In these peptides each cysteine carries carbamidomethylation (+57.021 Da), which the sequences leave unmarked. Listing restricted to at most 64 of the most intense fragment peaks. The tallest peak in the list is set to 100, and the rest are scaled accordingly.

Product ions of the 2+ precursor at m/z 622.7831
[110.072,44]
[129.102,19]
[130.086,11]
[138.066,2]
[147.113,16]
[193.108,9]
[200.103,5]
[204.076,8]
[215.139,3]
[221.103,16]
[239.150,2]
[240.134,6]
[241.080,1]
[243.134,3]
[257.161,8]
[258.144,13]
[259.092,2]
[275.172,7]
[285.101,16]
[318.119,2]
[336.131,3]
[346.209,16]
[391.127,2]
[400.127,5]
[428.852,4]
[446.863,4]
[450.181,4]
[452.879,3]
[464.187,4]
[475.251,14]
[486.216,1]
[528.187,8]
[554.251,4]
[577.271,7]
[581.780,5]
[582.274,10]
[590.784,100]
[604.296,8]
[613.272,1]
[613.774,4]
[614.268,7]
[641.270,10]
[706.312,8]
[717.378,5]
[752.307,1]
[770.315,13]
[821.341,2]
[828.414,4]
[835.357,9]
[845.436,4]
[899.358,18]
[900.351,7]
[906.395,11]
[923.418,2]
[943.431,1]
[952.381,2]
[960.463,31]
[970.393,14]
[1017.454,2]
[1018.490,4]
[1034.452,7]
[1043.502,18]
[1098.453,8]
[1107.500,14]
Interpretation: HM[+15.9949]DQLEEAQK
Match confidence: 0.99
Other contenders: none in contention
Modified residues: oxidation on M2
Elemental formula: C50H81N15O20S
Calculated mass: 1243.5503 Da
Explained intensity: 88%
Organism: Homo sapiens
Residues the ladder does not order: none
Peak identities: imm(H) (110.07), y(1)-H2O (129.10), y(1)-NH3 (130.09), y(1) (147.11), int AQ (200.10), int LE-CO (215.14), b(2)-CH4SO (221.10), int EE-H2O (241.08), int LE (243.13), y(2)-H2O (257.16), y(2)-NH3 (258.14), int EE (259.09), y(2) (275.17), b(2) (285.10), b(3)-CH4SO (336.13), y(3) (346.21), int M[+15.9949]DQ (391.13), b(3) (400.13), b(7) 2+ (450.18), b(4)-CH4SO (464.19), y(4) (475.25), int DQLE (486.22), b(4) (528.19), y(9) 2+ (554.25), b(5)-CH4SO (577.27), precursor-CH4SO 2+ (590.78), y(5) (604.30), a(5) (613.27), precursor-H2O 2+ (613.77), precursor-NH3 2+ (614.27), b(5) (641.27), b(6)-CH4SO (706.31), y(6) (717.38), b(6)-H2O (752.31), b(6) (770.32), y(7)-NH3 (828.41), b(7)-CH4SO (835.36), y(7) (845.44), b(7) (899.36), b(8)-CH4SO (906.40), y(8)-NH3 (943.43), b(8)-H2O (952.38), y(8) (960.46), b(8) (970.39), b(9)-CH4SO (1034.45), y(9)-CH4SO (1043.50), b(9) (1098.45), y(9) (1107.50)

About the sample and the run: The sample originates from Homo sapiens. Fragment ions were generated by HCD.